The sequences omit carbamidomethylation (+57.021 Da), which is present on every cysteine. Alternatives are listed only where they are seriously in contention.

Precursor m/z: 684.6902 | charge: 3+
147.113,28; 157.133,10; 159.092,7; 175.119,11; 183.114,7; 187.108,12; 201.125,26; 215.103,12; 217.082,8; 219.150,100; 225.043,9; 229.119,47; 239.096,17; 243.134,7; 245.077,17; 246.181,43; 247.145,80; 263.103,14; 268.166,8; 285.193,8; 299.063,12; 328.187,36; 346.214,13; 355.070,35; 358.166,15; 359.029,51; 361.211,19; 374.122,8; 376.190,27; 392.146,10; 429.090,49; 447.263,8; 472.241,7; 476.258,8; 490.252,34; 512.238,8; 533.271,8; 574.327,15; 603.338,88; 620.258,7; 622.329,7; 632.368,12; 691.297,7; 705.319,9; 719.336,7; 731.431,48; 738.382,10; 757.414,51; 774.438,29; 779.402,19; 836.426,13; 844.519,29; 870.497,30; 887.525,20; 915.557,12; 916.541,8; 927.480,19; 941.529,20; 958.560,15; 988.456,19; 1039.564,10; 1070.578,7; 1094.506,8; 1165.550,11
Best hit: VFVEVFDEEALK[+43.0058]LEDVK - 90%
PTMs: carbamylation on K12
Error: +1.2 ppm
Share of listed intensity explained: 64%
Bonds covered: 12 of 16
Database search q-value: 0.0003
Observed mass: 2051.049 Da
Interpreted peaks: 147.113 is y_1, 187.108 is internal DV-CO, 201.125 is internal VE-CO, 215.103 is internal DV, 217.082 is internal DE-CO, 219.150 is a_2, 229.119 is internal VE, 243.134 is internal LE, 245.077 is internal DE, 246.181 is y_2, 247.145 is b_2, 263.103 is internal FD, 285.193 is internal LK[+43.0058], 328.187 is internal VEV, 346.214 is b_3, 361.211 is y_3, 374.122 is internal DEE, 376.190 is internal FVE, 392.146 is internal FDE, 472.241 is y_4-H2O, 490.252 is y_4, 574.327 is b_5, 603.338 is y_5, 757.414 is y_6-NH3, 774.438 is y_6, 836.426 is b_7, 870.497 is y_7-NH3, 887.525 is y_7, 941.529 is y_8-NH3, 958.560 is y_8, 1070.578 is y_9-NH3, 1094.506 is b_9, 1165.550 is b_10

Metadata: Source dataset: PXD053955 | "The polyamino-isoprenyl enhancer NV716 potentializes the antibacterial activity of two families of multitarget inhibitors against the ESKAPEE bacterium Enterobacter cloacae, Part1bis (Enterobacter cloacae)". The sample comes from Enterobacter cloacae. Experimental condition: strain: ATCC 23355; material: cell lysate; extract: streptavidin enrichment of click-labelled proteins. Protein cleavage by trypsin. MS instrument: Q Exactive Plus. Processing: isotope clusters collapsed and converted to charge 1; other peaks left as measured.